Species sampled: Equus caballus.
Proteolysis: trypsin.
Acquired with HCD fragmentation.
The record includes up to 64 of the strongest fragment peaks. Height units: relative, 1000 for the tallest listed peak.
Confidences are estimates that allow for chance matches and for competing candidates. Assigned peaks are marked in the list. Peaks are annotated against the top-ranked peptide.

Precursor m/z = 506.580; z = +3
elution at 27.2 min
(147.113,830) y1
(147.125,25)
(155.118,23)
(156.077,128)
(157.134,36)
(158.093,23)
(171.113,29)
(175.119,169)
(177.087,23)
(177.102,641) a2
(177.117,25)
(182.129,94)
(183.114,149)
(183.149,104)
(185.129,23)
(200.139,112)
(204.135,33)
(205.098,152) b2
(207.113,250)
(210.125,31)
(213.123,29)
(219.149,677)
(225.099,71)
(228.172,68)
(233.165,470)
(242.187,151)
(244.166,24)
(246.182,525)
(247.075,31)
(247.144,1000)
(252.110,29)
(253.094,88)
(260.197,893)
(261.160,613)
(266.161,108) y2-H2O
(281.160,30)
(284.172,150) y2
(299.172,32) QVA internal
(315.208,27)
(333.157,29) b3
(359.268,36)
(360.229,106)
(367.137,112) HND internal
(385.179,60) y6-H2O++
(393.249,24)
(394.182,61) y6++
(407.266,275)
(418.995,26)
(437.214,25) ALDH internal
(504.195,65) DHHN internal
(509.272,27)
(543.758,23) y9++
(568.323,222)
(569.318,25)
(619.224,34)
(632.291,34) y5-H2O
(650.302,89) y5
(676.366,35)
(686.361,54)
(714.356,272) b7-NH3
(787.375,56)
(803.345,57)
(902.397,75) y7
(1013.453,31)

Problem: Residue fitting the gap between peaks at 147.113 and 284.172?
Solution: Between the peaks lies a gap of 137.059, matching histidine (H), for which the residue mass is 137.059.

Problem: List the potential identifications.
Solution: GFQVALDHHNDHK
Confidence: 0.99

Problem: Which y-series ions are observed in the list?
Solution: y1, y2, y5, y6, y7 and y9.